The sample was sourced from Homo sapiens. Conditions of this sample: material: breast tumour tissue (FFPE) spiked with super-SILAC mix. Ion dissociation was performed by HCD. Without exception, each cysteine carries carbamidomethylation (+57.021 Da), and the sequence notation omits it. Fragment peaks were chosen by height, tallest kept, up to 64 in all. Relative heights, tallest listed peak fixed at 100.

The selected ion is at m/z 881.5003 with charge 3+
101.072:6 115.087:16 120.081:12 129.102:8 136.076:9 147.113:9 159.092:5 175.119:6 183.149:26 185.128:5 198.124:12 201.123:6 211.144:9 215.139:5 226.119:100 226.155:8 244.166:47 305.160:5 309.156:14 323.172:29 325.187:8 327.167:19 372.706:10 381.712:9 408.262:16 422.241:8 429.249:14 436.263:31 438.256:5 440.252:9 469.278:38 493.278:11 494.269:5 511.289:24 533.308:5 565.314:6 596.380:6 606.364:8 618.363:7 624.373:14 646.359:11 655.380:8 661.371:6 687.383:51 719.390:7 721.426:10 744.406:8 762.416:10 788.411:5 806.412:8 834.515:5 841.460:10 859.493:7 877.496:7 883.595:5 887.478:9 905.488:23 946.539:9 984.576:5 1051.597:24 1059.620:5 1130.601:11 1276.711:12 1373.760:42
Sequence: [Gln->pyro-Glu]-QVPQPIPQTLALPPQPLWSVPQPK, 90%
PTMs: cyclisation to pyroglutamate on the N-terminus
Chemical formula: C126H196N30O32
Calculated mass: 2641.4632 Da
Mass error: +6.0 ppm
Source protein: Beta-casein (CSN2, P05814)
Protein positions: 152-175
Protein's organism: Homo sapiens
Observed mass: 2641.479 Da
Residues whose order the peaks leave open: Q1-I6, P7-L12, P14-Q15, P16-L17, S19-V20, P21-Q22
Fragment annotation: 101.072: imm(Q); 129.102: y1-H2O; 147.113: y1; 159.092: imm(W); 226.155: y2-H2O; 244.166: y2; 309.156: internal PQT-H2O; 323.172: internal PQP; 325.187: internal VPQ; 327.167: internal PQT; 422.241: internal VPQP; 440.252: internal IPQT; 469.278: y4; 511.289: internal PQTLA; 533.308: internal PQPIP; 618.363: a6; 624.373: internal PQTLAL; 646.359: b6; 655.380: y6; 661.371: internal PQPIPQ; 687.383: y12++; 719.390: internal PPQPLW; 841.460: y7; 1051.597: y9; 1276.711: y11; 1373.760: y12